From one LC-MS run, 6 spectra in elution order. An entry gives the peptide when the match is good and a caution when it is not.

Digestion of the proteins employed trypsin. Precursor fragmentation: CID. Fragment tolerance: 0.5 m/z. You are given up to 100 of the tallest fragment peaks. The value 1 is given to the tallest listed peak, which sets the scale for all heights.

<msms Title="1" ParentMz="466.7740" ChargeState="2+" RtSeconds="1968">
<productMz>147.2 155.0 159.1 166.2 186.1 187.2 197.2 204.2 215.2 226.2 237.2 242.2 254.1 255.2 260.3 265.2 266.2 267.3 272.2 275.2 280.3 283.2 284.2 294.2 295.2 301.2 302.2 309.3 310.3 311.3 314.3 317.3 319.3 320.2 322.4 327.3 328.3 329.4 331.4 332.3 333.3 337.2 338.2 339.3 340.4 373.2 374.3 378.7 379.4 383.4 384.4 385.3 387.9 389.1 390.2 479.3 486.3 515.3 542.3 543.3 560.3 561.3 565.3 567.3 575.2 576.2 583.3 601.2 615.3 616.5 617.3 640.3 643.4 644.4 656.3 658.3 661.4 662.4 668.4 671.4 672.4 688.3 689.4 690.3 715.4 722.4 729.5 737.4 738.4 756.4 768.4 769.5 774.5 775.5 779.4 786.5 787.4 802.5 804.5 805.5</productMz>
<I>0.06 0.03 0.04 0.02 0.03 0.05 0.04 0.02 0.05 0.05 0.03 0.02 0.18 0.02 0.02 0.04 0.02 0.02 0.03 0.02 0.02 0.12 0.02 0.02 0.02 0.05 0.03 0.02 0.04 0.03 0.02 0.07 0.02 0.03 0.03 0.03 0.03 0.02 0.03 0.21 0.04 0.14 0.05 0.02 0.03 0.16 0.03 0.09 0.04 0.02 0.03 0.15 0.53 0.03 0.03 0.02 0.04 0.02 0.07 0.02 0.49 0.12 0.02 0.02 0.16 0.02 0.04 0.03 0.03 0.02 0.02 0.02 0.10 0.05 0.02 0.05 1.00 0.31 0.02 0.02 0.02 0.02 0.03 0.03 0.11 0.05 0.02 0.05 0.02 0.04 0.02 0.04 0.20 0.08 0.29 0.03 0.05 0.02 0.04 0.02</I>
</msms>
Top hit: GTITIN(+0.98)GKK
P(correct): 99%
Calculated mass: 931.5338 Da | Precursor mass error: -0.4 ppm | Bonds covered: 7 of 8 | Precursor neutral mass: 931.533 Da
Peak labels:
- y1, 147.2
- y3, 332.3
- y5, 560.3
- y6, 661.4
- y7, 774.5
- y7^2, 387.9
- b2, 159.1
- b3, 272.2
- b4, 373.2
- b5, 486.3
- b7, 658.3
- b8, 786.5
- y6-H2O, 643.4
- y7-H2O, 756.4
- b3-H2O, 254.1
- b6-H2O, 583.3
- b8-H2O, 768.4
- b8-NH3, 769.5
- b4 13C, 374.3
- y5 13C, 561.3
- y6 13C, 662.4
- y7 13C, 775.5

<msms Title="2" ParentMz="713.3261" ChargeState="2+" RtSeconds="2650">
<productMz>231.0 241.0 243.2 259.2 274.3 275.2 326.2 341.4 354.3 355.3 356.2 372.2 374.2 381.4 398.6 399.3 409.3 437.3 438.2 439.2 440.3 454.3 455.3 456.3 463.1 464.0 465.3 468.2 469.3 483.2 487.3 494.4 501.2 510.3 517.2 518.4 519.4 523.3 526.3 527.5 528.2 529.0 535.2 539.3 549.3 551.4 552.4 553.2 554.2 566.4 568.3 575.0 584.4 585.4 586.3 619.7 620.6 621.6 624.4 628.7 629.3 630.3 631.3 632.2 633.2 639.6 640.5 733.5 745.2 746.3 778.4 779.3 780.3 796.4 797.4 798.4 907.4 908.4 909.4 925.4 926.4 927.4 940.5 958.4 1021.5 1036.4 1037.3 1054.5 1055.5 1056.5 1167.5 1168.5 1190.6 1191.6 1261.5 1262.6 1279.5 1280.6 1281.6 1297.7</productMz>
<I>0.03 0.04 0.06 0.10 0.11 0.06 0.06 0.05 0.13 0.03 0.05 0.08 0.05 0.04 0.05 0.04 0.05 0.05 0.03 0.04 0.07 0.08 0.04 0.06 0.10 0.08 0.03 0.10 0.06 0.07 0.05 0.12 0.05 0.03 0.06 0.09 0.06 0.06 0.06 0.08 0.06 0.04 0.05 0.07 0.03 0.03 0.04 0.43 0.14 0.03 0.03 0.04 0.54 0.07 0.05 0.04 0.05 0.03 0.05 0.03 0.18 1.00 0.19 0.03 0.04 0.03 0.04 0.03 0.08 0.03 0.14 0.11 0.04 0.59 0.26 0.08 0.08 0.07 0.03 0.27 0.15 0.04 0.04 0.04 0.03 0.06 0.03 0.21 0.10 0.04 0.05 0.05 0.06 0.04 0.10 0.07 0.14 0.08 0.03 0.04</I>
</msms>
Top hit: EEIEEN(+0.98)GRSYAK
P(correct): 95%
Calculated mass: 1424.6420 Da | Precursor mass error: -3.0 ppm | Bonds covered: 8 of 11 | Precursor neutral mass: 1424.638 Da
Peak labels:
- y4, 468.2
- y5, 624.4
- y7, 796.4
- y8, 925.4
- y8^2, 463.1
- y9, 1054.5
- y10, 1167.5
- y10^2, 584.4
- b2, 259.2
- b3, 372.2
- b4, 501.2
- b5, 630.3
- b6, 745.2
- b8, 958.4
- b11, 1279.5
- y7-H2O, 778.4
- y8-H2O, 907.4
- y9-H2O, 1036.4
- b2-H2O, 241.0
- b3-H2O, 354.3
- b4-H2O, 483.2
- b10-H2O, 1190.6
- b11-H2O, 1261.5
- a2, 231.0
- b3-H2O 13C, 355.3
- b5 13C, 631.3
- b6 13C, 746.3
- y7 13C, 797.4
- y8 13C, 926.4
- y9-H2O 13C, 1037.3
- y9 13C, 1055.5
- y10 13C, 1168.5
- b10-H2O 13C, 1191.6
- b11 13C, 1280.6

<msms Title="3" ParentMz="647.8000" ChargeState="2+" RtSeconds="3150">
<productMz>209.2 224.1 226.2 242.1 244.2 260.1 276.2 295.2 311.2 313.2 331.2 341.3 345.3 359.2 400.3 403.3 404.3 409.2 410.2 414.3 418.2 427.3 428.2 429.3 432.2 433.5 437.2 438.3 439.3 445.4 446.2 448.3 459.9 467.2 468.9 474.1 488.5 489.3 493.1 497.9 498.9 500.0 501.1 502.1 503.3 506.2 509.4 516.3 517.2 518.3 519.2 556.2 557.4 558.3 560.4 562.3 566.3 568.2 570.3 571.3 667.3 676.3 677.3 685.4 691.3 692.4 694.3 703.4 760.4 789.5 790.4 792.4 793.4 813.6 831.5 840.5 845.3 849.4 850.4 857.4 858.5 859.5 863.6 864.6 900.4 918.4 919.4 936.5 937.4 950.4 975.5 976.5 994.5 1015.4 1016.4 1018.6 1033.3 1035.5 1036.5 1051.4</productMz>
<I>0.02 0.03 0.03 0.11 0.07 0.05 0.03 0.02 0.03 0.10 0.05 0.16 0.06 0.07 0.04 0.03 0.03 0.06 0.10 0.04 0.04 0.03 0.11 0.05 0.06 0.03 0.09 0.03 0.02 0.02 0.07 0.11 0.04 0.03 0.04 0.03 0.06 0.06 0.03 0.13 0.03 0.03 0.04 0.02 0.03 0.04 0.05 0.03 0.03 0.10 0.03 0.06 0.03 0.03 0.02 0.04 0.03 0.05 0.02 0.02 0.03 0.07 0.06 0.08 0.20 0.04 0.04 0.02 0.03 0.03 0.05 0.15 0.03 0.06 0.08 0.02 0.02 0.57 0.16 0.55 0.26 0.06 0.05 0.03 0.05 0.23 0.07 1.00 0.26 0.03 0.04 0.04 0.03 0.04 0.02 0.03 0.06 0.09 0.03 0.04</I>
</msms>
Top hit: N(+0.98)GSVSGTVC(+57.02)STPK
P(correct): 98%
Calculated mass: 1293.5871 Da | Precursor mass error: -1.3 ppm | Bonds covered: 9 of 12 | Precursor neutral mass: 1293.585 Da
Peak labels:
- y2, 244.2
- y3, 345.3
- y4, 432.2
- y6, 691.3
- y7, 792.4
- y8, 849.4
- y9, 936.5
- y10, 1035.5
- y10^2, 518.3
- b3, 260.1
- b4, 359.2
- b5, 446.2
- b8, 703.4
- b10, 950.4
- b11, 1051.4
- y2-H2O, 226.2
- y8-H2O, 831.5
- y9-H2O, 918.4
- b3-H2O, 242.1
- b4-H2O, 341.3
- b5-H2O, 428.2
- b8-H2O, 685.4
- b9-H2O, 845.3
- a4, 331.2
- a5, 418.2
- y6 13C, 692.4
- y7 13C, 793.4
- y8 13C, 850.4
- y9 13C, 937.4
- y10 13C, 1036.5

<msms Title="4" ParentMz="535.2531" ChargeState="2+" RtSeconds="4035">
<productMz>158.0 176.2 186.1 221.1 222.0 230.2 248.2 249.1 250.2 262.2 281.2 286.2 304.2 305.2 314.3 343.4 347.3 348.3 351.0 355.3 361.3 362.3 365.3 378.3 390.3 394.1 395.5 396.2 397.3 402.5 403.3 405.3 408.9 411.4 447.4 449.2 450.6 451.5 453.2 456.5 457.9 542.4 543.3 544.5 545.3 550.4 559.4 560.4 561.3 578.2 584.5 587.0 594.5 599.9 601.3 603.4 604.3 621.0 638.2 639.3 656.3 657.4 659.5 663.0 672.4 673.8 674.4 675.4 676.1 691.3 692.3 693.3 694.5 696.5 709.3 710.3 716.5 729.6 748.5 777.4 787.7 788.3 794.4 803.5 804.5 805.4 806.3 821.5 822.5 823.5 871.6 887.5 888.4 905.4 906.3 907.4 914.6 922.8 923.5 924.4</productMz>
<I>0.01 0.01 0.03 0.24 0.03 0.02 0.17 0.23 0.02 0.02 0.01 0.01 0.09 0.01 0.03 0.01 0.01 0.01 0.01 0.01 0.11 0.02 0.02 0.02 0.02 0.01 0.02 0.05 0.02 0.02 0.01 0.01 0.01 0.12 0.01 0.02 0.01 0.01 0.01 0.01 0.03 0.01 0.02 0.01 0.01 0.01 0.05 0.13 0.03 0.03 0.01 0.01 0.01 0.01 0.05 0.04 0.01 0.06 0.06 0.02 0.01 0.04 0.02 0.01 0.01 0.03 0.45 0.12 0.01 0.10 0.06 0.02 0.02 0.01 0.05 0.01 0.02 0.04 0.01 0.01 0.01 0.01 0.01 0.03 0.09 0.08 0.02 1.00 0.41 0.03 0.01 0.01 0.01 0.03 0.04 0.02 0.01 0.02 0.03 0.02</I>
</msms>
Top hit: no reliable match
Precursor neutral mass: 1068.492 Da

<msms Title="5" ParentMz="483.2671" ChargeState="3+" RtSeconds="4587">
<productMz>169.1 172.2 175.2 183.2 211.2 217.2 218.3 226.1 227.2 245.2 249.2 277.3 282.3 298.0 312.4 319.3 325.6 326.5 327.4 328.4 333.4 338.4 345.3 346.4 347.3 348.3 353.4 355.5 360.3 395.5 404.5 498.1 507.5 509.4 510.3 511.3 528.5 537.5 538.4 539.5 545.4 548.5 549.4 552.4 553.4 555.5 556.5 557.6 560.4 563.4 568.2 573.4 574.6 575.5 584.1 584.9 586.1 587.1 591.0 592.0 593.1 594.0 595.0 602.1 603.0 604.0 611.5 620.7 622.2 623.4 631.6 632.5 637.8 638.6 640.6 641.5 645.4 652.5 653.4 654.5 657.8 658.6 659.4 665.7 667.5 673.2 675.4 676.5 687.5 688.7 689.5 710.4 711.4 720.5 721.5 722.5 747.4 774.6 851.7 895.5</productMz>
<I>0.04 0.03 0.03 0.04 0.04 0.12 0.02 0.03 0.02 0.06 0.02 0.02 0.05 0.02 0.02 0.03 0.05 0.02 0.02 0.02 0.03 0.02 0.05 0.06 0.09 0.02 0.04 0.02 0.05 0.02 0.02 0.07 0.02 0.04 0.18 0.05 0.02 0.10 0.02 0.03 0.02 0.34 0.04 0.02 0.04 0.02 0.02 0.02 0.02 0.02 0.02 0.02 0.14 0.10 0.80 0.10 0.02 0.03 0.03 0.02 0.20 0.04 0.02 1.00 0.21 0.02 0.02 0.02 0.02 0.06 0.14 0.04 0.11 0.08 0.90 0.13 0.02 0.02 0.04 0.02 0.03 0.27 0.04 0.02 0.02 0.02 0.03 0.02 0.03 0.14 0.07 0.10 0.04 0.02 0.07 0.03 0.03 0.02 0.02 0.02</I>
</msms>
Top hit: APLATVK(+57.02)SLYGDR
P(correct): 90%
Calculated mass: 1446.7831 Da | Precursor mass error: -2.5 ppm | Bonds covered: 10 of 12 | Precursor neutral mass: 1446.779 Da
Peak labels:
- y1, 175.2
- y3, 347.3
- y4, 510.3
- y5, 623.4
- y6, 710.4
- y9^2, 548.5
- y10^2, 584.1
- y11^2, 640.6
- y12^2, 688.7
- b2, 169.1
- b3, 282.3
- b4, 353.4
- b6, 553.4
- b12^2, 637.8
- y11-H2O^2, 631.6
- y4 13C, 511.3
- y6 13C, 711.4

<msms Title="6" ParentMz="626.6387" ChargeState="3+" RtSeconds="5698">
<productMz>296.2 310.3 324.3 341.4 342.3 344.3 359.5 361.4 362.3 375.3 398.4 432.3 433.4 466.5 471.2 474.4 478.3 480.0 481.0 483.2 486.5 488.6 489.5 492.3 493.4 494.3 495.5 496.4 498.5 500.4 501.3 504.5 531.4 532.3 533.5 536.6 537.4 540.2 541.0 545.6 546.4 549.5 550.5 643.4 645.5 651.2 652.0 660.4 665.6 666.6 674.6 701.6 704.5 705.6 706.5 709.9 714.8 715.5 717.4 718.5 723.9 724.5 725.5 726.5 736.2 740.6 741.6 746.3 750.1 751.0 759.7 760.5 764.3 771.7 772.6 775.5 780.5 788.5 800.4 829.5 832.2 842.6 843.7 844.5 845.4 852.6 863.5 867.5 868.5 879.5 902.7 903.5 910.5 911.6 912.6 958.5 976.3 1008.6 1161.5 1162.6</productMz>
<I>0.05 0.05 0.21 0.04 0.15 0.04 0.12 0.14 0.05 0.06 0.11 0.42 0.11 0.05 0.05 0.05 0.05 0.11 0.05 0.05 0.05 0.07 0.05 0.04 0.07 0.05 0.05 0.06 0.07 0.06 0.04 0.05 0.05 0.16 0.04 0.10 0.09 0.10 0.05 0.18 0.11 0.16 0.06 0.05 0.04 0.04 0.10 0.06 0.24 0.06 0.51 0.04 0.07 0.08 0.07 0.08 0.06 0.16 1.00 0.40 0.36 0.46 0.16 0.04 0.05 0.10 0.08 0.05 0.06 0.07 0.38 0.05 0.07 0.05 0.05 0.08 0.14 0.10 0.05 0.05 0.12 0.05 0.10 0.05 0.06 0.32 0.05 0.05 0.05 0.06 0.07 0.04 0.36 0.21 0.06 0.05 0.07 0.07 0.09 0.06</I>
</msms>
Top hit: K(+58.01)IVSDGNGM(+15.99)NAWVAWR
P(correct): 45%
Precursor neutral mass: 1876.894 Da
Peak labels:
- y2, 361.4
- y3, 432.3
- y4, 531.4
- y5, 717.4
- y5^2, 359.5
- y6, 788.5
- y13^2, 740.6
- b4, 486.5
- b7, 772.6
- b8, 829.5
- b11, 1161.5
- b12^2, 674.6
- b13^2, 723.9
- b14^2, 759.7
- b15^2, 852.6
- b9-H2O^2, 480.0
- b12-H2O^2, 665.6
- b15-H2O^2, 843.7
- y2 13C, 362.3
- y3 13C, 433.4
- y5 13C, 718.5
- b11 13C, 1162.6